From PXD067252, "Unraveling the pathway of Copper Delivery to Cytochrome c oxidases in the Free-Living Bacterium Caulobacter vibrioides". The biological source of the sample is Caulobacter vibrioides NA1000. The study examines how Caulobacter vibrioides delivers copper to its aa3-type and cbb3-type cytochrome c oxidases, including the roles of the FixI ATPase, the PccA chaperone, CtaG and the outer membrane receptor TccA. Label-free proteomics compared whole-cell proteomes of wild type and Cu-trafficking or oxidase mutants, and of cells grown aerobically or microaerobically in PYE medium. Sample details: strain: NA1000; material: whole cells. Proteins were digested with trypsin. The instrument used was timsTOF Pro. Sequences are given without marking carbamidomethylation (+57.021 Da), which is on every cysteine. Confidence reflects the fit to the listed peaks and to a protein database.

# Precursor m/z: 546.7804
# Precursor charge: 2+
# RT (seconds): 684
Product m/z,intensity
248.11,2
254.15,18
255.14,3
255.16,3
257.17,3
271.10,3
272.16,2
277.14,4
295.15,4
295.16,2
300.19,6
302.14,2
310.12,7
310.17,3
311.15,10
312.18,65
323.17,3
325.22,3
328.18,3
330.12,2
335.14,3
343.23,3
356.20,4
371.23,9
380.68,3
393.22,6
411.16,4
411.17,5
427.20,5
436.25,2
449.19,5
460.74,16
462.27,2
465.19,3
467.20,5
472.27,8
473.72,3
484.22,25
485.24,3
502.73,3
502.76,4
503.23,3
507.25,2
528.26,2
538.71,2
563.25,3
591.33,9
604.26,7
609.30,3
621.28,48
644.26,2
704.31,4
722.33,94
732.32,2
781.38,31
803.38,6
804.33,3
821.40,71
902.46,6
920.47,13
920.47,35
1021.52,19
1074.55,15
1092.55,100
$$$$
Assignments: 312.18 y2 | 427.20 y3 | 484.22 y4 | 621.28 y5 | 311.15 y5++ | 722.33 y6 | 821.40 y7 | 920.47 y8 | 460.74 y8++ | 1021.52 y9 | 272.16 b3 | 371.23 b4 | 472.27 b5 | 781.38 b8 | 295.15 y2-NH3 | 467.20 y4-NH3 | 604.26 y5-NH3 | 302.14 y5-H2O++ | 803.38 y7-H2O | 902.46 y8-H2O | 254.15 b3-H2O | 591.33 b6-H2O | 343.23 a4 | 1092.55 prec | 300.19 internal-TVV | 310.12 internal-HGD
Plausible peptides: {"ATVVTHGDHR": "99%"}
Modifications: none | Molecular formula: C45H73N17O15 | Error: -0.9 ppm | Matched intensity: 79% | Bonds covered: 8 of 9 | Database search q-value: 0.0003 | Protein: 3-phosphoshikimate 1-carboxyvinyltransferase (aroA, B8H6A8) | Residues: 389-398 | Measured neutral mass: 1091.546 Da | Residues whose order the peaks leave open: H9-R10